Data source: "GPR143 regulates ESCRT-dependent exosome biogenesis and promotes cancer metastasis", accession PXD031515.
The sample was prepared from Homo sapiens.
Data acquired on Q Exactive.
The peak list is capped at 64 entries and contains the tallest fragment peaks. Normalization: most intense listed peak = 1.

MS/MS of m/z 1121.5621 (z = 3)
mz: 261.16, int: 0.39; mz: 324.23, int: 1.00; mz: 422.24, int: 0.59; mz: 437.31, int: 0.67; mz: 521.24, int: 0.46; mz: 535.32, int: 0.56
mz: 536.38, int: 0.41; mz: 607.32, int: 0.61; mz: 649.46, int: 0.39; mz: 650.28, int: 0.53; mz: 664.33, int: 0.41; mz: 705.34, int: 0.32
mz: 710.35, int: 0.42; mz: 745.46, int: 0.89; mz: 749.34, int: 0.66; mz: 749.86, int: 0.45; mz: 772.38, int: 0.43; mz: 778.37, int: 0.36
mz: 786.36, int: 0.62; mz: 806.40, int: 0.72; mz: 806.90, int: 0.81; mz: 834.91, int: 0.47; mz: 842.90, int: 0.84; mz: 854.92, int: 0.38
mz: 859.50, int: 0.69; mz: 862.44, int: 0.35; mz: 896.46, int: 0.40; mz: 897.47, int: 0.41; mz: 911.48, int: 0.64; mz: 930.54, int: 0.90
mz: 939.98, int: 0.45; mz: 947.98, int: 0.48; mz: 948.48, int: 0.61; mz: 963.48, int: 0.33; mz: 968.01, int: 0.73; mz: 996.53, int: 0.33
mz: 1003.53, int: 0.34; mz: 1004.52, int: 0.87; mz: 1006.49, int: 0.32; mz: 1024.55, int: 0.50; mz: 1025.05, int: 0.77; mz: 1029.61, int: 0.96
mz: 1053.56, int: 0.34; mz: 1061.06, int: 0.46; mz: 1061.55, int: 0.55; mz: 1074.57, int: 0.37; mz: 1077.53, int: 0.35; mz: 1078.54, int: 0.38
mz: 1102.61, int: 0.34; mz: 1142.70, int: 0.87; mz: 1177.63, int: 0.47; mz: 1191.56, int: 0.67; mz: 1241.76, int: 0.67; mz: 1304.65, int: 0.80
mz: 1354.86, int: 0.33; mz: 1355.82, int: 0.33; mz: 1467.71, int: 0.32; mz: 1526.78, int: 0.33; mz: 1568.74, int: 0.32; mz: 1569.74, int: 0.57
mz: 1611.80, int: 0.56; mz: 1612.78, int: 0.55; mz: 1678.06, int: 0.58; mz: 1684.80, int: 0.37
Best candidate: unknown
Neutral mass: 3361.664 Da